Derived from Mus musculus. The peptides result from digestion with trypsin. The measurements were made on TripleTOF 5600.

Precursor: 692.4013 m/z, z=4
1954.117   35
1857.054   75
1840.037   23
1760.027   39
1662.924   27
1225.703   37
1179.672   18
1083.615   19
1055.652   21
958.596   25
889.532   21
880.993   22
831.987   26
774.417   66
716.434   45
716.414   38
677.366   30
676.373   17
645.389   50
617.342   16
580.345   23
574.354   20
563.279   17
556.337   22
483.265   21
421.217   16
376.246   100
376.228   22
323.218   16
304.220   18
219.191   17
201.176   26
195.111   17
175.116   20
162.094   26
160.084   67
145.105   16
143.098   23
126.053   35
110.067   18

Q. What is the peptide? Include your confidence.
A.
1. [+304.2054]-APTAAPPPPPPSRPGVVVPPPPPNR (prob. 99%)

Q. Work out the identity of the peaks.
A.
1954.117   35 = y19
1857.054   75 = y18
1840.037   23 = y18-NH3
1760.027   39 = y17
1662.924   27 = y16
1225.703   37 = y12
1179.672   18 = n/a
1083.615   19 = n/a
1055.652   21 = n/a
958.596   25 = n/a
889.532   21 = n/a
880.993   22 = n/a
831.987   26 = y16^2+
774.417   66 = y7
716.434   45 = b5
716.414   38 = n/a
677.366   30 = y6
676.373   17 = n/a
645.389   50 = b4
617.342   16 = n/a
580.345   23 = n/a
574.354   20 = b3
563.279   17 = n/a
556.337   22 = b3-H2O
483.265   21 = y4
421.217   16 = n/a
376.246   100 = b1
376.228   22 = n/a
323.218   16 = n/a
304.220   18 = n/a
219.191   17 = n/a
201.176   26 = n/a
195.111   17 = internal PP
175.116   20 = y1
162.094   26 = n/a
160.084   67 = n/a
145.105   16 = n/a
143.098   23 = n/a
126.053   35 = n/a
110.067   18 = n/a